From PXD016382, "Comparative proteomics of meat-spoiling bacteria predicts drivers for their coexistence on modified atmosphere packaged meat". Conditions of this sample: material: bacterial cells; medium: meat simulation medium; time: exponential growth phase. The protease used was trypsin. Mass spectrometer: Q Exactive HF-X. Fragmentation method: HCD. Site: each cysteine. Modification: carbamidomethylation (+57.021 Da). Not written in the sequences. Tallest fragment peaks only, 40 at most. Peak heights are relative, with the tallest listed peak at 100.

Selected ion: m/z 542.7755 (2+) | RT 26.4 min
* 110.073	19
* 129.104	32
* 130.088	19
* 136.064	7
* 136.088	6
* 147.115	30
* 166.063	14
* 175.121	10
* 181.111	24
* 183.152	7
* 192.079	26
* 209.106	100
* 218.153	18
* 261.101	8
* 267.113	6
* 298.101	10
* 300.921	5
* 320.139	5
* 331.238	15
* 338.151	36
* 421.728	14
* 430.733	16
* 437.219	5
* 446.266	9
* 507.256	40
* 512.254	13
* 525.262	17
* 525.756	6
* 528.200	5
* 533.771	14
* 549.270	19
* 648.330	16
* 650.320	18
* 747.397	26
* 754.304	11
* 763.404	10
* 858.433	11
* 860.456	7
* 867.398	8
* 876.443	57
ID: AHEVSDDLAK - 99%
PTMs: none; Precursor error: +15.5 ppm; Explained intensity: 69%; Bonds covered: 8 of 9; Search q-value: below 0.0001; Taxon: Carnobacterium divergens; Observed mass: 1083.536 Da; Order not fixed by the main ion series: S5-D6
Peak annotations:
ion	m/z
y1	147.115
y2	218.153
y3	331.238
y4	446.266
y6	648.330
y7	747.397
y8	876.443
y9^2	507.256
b2	209.106
b3	338.151
b4	437.219
b7	754.304
b8	867.398
y1-18	129.104
y1-17	130.088
y8-18	858.433
a2	181.111
p-18^2	533.771
int. HE	267.113
imm(H)	110.073